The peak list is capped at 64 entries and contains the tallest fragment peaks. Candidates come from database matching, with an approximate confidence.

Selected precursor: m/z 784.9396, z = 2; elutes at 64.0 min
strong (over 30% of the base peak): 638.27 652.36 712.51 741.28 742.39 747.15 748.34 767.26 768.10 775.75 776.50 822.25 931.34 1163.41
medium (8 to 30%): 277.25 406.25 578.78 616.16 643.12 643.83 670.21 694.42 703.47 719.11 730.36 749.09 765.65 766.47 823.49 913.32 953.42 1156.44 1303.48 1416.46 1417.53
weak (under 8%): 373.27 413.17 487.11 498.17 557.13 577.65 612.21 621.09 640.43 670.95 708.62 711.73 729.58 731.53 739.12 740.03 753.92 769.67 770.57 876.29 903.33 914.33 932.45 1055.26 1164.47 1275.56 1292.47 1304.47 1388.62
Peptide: NR[Label:13C(6)]EPLMPSPQFIK[Label:13C(6)]
ID confidence: very high, 99%
Also possible: none close
Formula: C58[13C]12H113N19O19S | Precursor mass error: +4.0 ppm | Share of listed intensity explained: 47% | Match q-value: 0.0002 | Neutral mass: 1567.865 Da
Interpreted peaks:
413.17 → y3
638.27 → y5
822.25 → y7
953.42 → y8
1163.41 → y10
1292.47 → y11
616.16 → b5
747.15 → b6
931.34 → b8
1156.44 → b10
578.78 → b10(2+)
1303.48 → b11
652.36 → b11(2+)
1416.46 → b12
913.32 → b8-H2O
903.33 → a8
1388.62 → a12
775.75 → parent-H2O(2+)
748.34 → b6 isotope
932.45 → b8 isotope
1164.47 → y10 isotope
1304.47 → b11 isotope
1417.53 → b12 isotope

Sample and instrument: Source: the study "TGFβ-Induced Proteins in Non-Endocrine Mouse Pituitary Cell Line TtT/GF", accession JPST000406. Organism of origin: Mus musculus. Sample details: strain: TtT/GF; material: cultured cells; silac mix: vehicle (light) and SB431542 TGFβ receptor I inhibitor (heavy); fraction: fraction 19. The peptides result from digestion with trypsin. Instrument | LTQ Orbitrap. MS2 resolution: low (0.5 m/z tolerance).